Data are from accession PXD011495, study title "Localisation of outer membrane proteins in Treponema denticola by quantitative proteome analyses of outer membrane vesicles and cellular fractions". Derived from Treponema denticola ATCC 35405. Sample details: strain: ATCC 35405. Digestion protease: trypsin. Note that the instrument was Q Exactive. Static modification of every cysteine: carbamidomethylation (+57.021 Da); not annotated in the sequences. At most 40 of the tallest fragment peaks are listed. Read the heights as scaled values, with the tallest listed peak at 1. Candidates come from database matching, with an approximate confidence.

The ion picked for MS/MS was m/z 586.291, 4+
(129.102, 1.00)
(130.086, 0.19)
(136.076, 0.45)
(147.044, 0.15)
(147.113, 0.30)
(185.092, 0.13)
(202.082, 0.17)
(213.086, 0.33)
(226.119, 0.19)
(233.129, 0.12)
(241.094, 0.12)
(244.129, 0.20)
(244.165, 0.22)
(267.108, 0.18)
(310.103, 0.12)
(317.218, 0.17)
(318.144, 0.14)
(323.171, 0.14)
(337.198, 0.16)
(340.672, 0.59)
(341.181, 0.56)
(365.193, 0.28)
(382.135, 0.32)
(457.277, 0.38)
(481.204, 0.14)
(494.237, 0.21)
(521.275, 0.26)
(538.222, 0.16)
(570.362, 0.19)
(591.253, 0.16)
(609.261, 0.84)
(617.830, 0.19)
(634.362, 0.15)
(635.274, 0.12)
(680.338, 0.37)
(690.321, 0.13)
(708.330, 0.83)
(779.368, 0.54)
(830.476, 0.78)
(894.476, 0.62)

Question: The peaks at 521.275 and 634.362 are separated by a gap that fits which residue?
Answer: A residue mass of 113.084, that of leucine or isoleucine (L/I), matches the observed gap of 113.087.

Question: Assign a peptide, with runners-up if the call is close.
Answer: AGVHEDVAAGSNPDKPYLGM[Oxidation]GLK (prob. 99%)

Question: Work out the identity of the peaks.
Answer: {"y1": 147.113, "y3": 317.218, "y5": 521.275, "y6": 634.362, "y8": 894.476, "y11++": 617.830, "b4": 365.193, "b5": 494.237, "b6": 609.261, "b7": 708.330, "b8": 779.368, "y1-H2O": 129.102, "y1-NH3": 130.086, "y5-CH4SO": 457.277, "y6-CH4SO": 570.362, "y8-CH4SO": 830.476, "b6-H2O": 591.253, "b7-H2O": 690.321, "a4": 337.198, "a7": 680.338, "internal-PD-CO": 185.092, "internal-SN": 202.082, "internal-PD": 213.086, "internal-DK": 244.129, "internal-HE": 267.108, "internal-PDK": 341.181, "internal-HED": 382.135, "internal-VHED": 481.204, "Imm-Y": 136.076}

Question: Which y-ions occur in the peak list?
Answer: y1, y3, y5, y6, y8 and y11.

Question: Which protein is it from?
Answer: Major outer sheath protein (TDE_0405, F7IWF6), residues 309 to 331.

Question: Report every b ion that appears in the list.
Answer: b4, b5, b6, b7 and b8.

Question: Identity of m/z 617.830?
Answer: For m/z 617.830, the assignment is y11++: the last 11 residues (PDKPYLGMGLK), charge 2+.